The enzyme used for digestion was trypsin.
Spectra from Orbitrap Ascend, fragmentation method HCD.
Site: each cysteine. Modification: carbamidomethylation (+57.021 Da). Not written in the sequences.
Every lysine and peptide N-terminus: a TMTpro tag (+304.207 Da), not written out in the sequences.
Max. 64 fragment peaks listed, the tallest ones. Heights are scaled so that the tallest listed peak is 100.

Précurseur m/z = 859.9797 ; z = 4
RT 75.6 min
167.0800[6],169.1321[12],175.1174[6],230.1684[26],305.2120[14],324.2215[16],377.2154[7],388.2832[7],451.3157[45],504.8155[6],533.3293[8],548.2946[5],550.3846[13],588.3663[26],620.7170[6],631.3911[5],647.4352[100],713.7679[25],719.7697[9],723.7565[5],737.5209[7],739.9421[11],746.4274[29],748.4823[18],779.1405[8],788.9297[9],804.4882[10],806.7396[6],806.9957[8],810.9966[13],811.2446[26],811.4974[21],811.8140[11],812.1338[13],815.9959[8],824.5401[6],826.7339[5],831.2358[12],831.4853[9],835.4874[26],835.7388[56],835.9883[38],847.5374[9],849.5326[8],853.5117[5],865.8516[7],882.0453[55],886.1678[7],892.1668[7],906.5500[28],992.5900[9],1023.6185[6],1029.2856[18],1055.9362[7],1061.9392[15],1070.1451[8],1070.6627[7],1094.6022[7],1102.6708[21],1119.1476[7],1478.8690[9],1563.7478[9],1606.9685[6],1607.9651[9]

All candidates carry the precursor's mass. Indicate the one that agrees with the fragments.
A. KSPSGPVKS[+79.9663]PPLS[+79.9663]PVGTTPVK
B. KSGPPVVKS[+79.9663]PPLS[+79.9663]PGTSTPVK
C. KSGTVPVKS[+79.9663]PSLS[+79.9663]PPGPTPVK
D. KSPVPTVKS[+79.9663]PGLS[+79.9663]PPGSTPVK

Option A.

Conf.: 0.99
Labelled peaks: 305.2120 is whole tag; 324.2215 is y(3)++; 451.3157 is y(1); 504.8155 is b(4)++; 533.3293 is b(5)++; 550.3846 is y(2); 631.3911 is b(7)++; 647.4352 is y(3); 739.9421 is y(12)-H3PO4++; 748.4823 is y(4); 788.9297 is y(12)++; 824.5401 is b(2); 835.4874 is precursor-H3PO4++++; 835.7388 is precursor-H3PO4++++ isotope; 835.9883 is precursor-H3PO4++++ 2nd isotope; 847.5374 is b(8)++; 849.5326 is y(5); 882.0453 is b(9)-H3PO4++; 906.5500 is y(6); 1102.6708 is y(8); 1119.1476 is b(13)-H3PO4++; 1478.8690 is y(12)-H3PO4